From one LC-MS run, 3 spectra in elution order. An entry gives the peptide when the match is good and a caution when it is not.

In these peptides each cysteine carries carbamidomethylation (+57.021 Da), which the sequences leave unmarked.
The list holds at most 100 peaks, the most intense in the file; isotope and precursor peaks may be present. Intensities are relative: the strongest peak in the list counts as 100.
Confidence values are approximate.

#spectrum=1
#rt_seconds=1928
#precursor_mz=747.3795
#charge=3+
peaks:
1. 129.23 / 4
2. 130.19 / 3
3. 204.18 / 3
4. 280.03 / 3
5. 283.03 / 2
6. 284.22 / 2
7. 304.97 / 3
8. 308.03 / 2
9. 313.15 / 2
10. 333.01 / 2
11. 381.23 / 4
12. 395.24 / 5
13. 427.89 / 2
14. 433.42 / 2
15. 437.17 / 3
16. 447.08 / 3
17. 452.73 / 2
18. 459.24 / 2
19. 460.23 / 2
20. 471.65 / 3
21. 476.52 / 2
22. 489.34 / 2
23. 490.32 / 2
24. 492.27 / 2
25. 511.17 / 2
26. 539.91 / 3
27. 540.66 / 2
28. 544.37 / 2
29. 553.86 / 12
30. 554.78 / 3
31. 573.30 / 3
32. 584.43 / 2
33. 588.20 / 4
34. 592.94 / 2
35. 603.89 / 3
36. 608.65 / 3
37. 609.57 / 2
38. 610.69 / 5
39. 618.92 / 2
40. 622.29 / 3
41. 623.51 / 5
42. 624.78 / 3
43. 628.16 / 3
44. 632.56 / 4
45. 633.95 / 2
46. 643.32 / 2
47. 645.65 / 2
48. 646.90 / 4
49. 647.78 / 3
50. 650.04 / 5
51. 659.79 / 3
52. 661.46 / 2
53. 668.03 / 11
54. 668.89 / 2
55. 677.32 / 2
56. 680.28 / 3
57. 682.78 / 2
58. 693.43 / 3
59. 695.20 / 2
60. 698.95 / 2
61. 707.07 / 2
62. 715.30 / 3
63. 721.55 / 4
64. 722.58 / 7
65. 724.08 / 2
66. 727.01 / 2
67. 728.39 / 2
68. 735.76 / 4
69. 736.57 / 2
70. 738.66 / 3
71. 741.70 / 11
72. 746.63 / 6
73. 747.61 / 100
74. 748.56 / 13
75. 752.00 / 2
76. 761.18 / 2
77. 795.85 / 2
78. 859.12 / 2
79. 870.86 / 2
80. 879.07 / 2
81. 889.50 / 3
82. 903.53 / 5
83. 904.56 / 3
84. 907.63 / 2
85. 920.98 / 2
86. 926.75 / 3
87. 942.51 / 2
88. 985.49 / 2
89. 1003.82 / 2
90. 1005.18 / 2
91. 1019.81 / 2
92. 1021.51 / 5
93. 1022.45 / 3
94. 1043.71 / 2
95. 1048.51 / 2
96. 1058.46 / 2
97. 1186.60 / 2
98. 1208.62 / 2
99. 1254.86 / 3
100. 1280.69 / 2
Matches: none found

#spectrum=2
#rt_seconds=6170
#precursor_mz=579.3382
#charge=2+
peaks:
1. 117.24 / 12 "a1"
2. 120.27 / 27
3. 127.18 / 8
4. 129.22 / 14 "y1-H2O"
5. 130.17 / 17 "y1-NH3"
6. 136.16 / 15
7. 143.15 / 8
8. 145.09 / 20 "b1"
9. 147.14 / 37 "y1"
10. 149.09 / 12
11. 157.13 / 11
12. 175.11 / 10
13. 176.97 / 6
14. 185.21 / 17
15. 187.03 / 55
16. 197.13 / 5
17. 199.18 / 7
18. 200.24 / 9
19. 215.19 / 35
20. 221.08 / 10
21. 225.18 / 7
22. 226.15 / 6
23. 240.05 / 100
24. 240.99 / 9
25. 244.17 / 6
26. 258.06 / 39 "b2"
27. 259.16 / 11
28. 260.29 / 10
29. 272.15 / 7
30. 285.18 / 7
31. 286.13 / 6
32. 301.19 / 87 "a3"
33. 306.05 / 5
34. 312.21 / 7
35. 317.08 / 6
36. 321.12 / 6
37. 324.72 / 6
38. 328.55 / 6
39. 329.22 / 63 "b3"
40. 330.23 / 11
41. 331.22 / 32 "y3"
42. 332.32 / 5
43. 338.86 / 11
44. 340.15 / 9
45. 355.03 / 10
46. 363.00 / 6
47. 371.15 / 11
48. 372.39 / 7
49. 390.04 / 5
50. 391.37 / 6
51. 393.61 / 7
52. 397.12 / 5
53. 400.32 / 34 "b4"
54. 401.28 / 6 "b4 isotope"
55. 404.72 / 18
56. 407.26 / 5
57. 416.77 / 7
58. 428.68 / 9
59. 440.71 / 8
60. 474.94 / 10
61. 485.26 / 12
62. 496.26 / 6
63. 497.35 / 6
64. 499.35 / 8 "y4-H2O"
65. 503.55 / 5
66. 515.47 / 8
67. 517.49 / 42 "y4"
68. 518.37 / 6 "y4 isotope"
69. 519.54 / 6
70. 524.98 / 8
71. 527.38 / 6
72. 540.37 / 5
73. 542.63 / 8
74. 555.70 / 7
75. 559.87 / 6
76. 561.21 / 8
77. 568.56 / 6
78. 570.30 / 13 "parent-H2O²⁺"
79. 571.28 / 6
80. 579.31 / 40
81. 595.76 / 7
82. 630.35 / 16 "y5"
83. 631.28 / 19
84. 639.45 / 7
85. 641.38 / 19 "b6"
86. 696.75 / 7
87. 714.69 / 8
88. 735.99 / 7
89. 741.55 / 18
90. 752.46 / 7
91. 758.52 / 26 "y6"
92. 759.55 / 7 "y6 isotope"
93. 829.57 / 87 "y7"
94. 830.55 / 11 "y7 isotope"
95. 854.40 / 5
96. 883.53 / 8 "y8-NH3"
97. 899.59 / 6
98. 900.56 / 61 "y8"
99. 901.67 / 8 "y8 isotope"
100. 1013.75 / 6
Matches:
1. (carb)-TLAAQLWALK [fairly confident]
Theoretical neutral mass: 1156.6604 Da | Bonds covered: 8 of 9 | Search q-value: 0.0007 | Stretches of unproven order: A8-L9

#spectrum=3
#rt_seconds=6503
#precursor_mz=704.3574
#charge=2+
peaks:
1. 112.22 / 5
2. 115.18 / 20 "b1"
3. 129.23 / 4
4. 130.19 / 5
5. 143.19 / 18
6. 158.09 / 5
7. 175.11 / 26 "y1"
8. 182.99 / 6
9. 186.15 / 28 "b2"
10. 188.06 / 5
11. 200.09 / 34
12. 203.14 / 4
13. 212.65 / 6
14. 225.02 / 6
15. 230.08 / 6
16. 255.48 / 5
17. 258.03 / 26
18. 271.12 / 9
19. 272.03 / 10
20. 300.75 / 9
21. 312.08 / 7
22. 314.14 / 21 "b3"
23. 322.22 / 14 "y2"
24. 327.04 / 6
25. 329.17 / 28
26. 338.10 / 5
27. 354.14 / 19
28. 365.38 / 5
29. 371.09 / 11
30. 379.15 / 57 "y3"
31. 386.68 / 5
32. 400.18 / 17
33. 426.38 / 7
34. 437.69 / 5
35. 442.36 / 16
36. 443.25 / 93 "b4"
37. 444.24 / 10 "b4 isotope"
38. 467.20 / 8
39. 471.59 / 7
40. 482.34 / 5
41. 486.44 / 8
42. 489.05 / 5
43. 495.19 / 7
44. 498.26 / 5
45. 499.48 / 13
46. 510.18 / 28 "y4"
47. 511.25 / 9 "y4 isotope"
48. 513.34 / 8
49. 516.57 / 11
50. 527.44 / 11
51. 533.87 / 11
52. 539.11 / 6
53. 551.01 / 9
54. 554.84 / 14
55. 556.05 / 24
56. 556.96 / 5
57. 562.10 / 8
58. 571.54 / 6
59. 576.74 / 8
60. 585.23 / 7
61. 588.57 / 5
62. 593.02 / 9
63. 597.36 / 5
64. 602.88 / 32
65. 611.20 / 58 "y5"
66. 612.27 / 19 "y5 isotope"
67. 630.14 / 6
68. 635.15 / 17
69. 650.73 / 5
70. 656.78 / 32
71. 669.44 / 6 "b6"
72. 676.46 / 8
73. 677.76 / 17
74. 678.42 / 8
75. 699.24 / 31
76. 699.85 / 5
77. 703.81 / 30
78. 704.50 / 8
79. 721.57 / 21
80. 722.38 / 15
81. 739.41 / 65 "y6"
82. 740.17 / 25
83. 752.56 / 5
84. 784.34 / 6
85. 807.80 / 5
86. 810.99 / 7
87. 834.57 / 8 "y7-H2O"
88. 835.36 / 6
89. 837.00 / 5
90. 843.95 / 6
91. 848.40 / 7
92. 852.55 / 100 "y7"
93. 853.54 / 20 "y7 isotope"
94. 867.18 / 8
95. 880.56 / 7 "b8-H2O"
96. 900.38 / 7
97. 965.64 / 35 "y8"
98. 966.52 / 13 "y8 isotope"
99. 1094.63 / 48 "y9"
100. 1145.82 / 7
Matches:
1. (carb)-AAQELLQTMGFR [fairly confident]
Theoretical neutral mass: 1406.6976 Da | Bonds covered: 11 of 11 | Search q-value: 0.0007 | From protein: 4-hydroxy-3-methylbut-2-en-1-yl diphosphate synthase (flavodoxin) (ispG, A0A2N9AUL0) | Species: Methylorubrum extorquens | Stretches of unproven order: none

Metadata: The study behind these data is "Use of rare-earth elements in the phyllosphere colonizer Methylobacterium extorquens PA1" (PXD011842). The sample is from Methylorubrum extorquens PA1. Conditions of this sample: strain: PA1; material: bacterial cells. Protease for the digest: trypsin. Spectra were acquired by HCD fragmentation; the instrument was Orbitrap Fusion. Low-resolution MS/MS; allow 0.5 m/z on fragment masses.